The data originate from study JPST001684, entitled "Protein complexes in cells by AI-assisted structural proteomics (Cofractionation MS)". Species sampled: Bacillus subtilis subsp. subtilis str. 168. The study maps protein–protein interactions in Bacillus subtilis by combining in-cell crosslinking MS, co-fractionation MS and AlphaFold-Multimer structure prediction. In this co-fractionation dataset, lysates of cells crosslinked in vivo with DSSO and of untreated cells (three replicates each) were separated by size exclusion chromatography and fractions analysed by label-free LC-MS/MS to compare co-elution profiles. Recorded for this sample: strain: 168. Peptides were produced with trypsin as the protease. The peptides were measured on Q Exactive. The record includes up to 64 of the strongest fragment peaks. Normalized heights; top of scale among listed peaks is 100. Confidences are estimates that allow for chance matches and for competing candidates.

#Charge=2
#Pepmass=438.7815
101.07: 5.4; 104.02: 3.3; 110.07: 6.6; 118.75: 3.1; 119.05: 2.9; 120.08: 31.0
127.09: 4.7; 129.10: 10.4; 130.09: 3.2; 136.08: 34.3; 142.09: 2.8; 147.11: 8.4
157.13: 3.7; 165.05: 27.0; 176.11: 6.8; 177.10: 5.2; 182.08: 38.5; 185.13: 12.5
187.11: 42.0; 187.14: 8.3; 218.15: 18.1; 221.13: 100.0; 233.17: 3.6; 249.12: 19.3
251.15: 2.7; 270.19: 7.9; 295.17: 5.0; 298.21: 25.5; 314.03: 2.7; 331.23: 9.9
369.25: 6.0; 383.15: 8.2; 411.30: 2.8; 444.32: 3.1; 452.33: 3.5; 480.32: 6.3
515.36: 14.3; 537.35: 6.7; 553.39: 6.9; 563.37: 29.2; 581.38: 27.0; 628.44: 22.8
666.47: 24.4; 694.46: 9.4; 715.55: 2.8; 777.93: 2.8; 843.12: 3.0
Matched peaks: {"120.08": "F immonium", "129.10": "y1-H2O+", "130.09": "y1-NH3+", "147.11": "y1+", "218.15": "y2+", "221.13": "a2+", "249.12": "b2+", "298.21": "int(LAI)", "331.23": "y3+", "411.30": "int(LAII)", "444.32": "y4+", "515.36": "y5+", "628.44": "y6+"}
Proposed peptide: TFLAIIAK, probability 0.99
PTMs: none
Formula: C43H73N9O10
Backbone bonds with an ion: 6 of 7
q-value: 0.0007
Protein's organism: Bacillus subtilis
Residues whose order the peaks leave open: T1-F2